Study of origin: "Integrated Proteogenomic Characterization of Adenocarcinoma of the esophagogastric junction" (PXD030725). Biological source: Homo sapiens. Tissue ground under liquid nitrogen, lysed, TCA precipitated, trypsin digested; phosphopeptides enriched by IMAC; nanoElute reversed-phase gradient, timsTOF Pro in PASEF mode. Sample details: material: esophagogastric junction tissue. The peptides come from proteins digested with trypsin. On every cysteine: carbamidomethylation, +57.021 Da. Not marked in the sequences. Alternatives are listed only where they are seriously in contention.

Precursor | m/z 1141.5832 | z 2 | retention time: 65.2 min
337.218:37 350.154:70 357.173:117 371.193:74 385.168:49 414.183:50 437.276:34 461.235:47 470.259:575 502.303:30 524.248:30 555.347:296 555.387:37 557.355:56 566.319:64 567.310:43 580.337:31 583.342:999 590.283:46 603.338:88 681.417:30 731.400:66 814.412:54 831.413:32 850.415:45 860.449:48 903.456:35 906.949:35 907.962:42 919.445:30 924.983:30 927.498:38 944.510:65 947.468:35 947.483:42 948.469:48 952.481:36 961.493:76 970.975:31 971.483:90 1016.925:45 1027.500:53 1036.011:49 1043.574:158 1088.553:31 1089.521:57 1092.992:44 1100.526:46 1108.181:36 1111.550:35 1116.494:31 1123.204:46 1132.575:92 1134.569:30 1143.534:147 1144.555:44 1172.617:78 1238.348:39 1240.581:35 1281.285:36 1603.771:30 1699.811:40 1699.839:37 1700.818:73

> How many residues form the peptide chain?
The peptide has 19 residues.

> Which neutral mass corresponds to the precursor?
First m/z − 1.00728, then × 2: 2281.152 Da.

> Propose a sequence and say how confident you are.
1) IVEQIPTYVEYSEQTDVLR (firm)

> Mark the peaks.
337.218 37 ?
350.154 70 ?
357.173 117 internal VEQ
371.193 74 internal EQI
385.168 49 ?
414.183 50 ?
437.276 34 ?
461.235 47 internal PTYV
470.259 575 b4
502.303 30 y4
524.248 30 ?
555.347 296 a5
555.387 37 ?
557.355 56 ?
566.319 64 b5-NH3
567.310 43 ?
580.337 31 ?
583.342 999 b5
590.283 46 internal PTYVE
603.338 88 y5
681.417 30 ?
731.400 66 y6
814.412 54 ?
831.413 32 ?
850.415 45 y14²⁺
860.449 48 y7
903.456 35 ?
906.949 35 y15²⁺
907.962 42 ?
919.445 30 ?
924.983 30 ?
927.498 38 b8-NH3
944.510 65 b8
947.468 35 ?
947.483 42 y8
948.469 48 ?
952.481 36 ?
961.493 76 ?
970.975 31 y16²⁺
971.483 90 ?
1016.925 45 ?
1027.500 53 ?
1036.011 49 ?
1043.574 158 b9
1088.553 31 ?
1089.521 57 ?
1092.992 44 ?
1100.526 46 ?
1108.181 36 ?
1111.550 35 ?
1116.494 31 ?
1123.204 46 ?
1132.575 92 prec-H2O²⁺
1134.569 30 ?
1143.534 147 ?
1144.555 44 ?
1172.617 78 b10
1238.348 39 ?
1240.581 35 ?
1281.285 36 ?
1603.771 30 ?
1699.811 40 y14
1699.839 37 ?
1700.818 73 y14 iso1

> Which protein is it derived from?
Phospholipase B-like 1 (PLBD1, Q6P4A8), residues 376 to 394.

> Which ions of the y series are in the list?
y4, y5, y6, y7, y8, y14, y15 and y16.

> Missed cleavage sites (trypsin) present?
None.

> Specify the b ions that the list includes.
b4, b5, b8, b9 and b10.